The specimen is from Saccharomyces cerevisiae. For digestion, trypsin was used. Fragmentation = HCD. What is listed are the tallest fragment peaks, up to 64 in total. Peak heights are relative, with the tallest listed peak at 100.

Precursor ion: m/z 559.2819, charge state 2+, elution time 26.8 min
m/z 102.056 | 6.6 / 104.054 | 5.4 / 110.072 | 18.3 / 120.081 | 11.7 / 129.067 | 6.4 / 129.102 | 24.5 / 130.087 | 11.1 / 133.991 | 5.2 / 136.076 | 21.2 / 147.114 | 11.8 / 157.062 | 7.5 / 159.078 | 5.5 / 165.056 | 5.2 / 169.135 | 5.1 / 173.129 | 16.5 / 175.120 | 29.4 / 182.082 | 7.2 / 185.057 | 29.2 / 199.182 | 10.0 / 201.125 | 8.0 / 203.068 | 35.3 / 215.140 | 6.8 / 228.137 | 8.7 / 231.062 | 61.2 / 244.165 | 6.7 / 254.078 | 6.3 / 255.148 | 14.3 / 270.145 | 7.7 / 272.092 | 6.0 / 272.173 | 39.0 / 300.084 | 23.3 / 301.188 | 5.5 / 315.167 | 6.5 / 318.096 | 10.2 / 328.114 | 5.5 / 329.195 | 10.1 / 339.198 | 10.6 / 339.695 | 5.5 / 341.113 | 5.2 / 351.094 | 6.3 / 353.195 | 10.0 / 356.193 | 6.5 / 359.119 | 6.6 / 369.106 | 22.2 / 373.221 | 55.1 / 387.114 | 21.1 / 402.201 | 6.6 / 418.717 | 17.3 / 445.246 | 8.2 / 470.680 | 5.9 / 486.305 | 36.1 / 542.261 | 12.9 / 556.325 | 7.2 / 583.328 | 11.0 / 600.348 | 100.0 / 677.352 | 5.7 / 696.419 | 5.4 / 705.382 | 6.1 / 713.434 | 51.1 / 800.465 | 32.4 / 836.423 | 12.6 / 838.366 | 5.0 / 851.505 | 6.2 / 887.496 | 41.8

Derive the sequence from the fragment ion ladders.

The precursor, m/z 559.2819 with charge state 2+, has neutral mass 1116.549 Da.

The y-ion series, read from the C-terminus, with a start of 19.018 (water plus a proton):
y1 175.120: +156.102 = R
y2 272.173: +97.053 = P
y3 373.221: +101.048 = T
y4 486.305: +113.084 = L/I
y5 600.348: +114.043 = N
y6 713.434: +113.086 = L/I
y7 800.465: +87.031 = S
y8 887.496: +87.031 = S
How far from the last y ion to MH+? 230.06 = possibly D + D

b fragments, read from the N-terminus, starting with one proton (1.007):
b2 231.062: +230.055 = possibly D + D
b3 318.096: +87.034 = S

These steps get as far as [230.055 Da]SSLNLTPR, leaving the gaps open. Any L could be I.

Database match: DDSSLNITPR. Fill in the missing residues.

The gap of 230.055 is DD, calculated 230.054.
Its calculated mass is 1116.541 Da, and the precursor gives 1116.549.

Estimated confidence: 99%
Fragment assignments: 175.12 y1, 272.17 y2, 373.22 y3, 486.31 y4, 600.35 y5, 713.43 y6, 800.47 y7, 887.50 y8, 231.06 b2, 318.10 b3, 255.15 y2-NH3, 356.19 y3-NH3, 583.33 y5-NH3, 300.08 b3-H2O, 387.11 b4-H2O, 203.07 a2, 173.13 internal-SL-CO, 201.13 internal-SL, 215.14 internal-IT, 228.14 internal-LN, 315.17 internal-SLN, 402.20 internal-SSLN